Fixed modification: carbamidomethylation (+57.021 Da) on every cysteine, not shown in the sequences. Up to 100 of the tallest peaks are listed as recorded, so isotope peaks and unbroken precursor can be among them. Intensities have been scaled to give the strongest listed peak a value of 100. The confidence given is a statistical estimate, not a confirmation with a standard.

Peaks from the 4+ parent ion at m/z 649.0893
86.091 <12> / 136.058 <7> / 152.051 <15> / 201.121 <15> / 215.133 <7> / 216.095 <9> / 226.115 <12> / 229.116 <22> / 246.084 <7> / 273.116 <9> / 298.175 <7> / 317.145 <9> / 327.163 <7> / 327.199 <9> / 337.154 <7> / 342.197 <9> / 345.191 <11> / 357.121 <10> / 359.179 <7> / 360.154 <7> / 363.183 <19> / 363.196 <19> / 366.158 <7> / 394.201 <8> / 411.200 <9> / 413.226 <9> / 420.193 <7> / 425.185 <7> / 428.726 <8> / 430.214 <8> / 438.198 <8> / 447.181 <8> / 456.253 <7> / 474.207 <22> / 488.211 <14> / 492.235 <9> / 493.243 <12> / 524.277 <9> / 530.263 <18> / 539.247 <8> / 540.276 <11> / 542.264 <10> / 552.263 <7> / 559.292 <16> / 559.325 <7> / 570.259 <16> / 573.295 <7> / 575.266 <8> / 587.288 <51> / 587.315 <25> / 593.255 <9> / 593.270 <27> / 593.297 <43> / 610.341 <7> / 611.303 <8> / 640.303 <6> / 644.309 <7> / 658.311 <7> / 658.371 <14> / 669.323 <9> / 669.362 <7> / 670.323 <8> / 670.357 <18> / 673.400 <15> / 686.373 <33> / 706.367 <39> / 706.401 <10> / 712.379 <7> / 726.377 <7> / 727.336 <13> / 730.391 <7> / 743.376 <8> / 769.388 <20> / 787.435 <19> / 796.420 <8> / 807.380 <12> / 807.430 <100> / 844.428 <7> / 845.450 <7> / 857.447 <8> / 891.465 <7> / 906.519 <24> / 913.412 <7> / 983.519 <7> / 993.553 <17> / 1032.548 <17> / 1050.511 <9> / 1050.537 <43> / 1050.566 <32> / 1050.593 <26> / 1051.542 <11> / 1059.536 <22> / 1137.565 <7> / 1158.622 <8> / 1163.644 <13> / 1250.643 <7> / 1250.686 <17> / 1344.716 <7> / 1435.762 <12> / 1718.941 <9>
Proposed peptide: VEMNLVTSQGVGQSIGSVTITETDK (prob. 0.90)
PTMs: none
Chemical formula: C108H185N29O42S
Precursor mass error: +12.6 ppm
Intensity explained: 29%
Backbone bonds with an ion: 12 of 24
Species: Escherichia coli
Measured neutral mass: 2592.328 Da
Residues the ladder does not order: V1-E2, V6-Q9, V11-Q13, S14-I15, G16-T19, T23-K25
Fragment assignments: 201.121 [a2]; 229.116 [b2]; 317.145 [int(TSQ)]; 359.179 [int(MNL)]; 360.154 [b3]; 363.183 [y3]; 474.207 [b4]; 492.235 [y4]; 559.292 [a5]; 570.259 [b5-NH3]; 573.295 [y11-H2O++]; 575.266 [y5-H2O]; 587.288 [b5]; 593.270 [y5]; 669.323 [b6-NH3]; 706.367 [y6]; 769.388 [b7-H2O]; 796.420 [y16++]; 1050.537 [y10]; 1051.542 [y10 isotope]; 1059.536 [b10]; 1250.643 [y12]

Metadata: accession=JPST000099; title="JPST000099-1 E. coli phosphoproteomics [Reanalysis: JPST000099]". Source organism: Escherichia coli. Conditions of this sample: extract: phosphopeptide enrichment. Digestion protease: trypsin. The instrument was TripleTOF 5600.